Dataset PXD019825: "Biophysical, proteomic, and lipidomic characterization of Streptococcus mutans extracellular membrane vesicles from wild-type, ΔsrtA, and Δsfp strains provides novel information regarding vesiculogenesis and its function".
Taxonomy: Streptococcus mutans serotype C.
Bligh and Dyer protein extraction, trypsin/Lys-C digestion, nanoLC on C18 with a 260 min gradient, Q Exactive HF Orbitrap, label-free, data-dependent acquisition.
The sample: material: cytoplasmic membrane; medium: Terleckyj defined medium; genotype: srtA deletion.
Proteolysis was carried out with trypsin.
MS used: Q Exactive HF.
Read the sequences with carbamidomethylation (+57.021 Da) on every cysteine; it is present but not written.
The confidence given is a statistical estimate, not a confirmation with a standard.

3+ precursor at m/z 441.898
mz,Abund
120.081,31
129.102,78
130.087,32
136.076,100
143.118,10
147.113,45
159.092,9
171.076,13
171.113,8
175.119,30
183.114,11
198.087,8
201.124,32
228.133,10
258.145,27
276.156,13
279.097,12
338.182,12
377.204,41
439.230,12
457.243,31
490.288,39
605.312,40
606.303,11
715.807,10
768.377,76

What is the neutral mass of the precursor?
First m/z − 1.00728, then × 3: 1322.672 Da.

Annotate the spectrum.
y1 +K 147.113; y2 +E 276.156; y3 +T 377.204; y4 +L 490.288; y5 +D 605.312; y6 +Y 768.377; b5 457.243; y1-H2O 129.102; y1-NH3 130.087; y2-H2O 258.145; b4-H2O 338.182; b5-H2O 439.230; internal GI-CO 143.118; internal GI 171.113; internal TV-H2O 183.114; internal TV 201.124; internal IN 228.133; internal YD 279.097; imm Y 136.076

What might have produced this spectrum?
AGINTVYDLTEK
ID confidence: 99%
Next best: nothing close

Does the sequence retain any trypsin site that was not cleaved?
None were missed.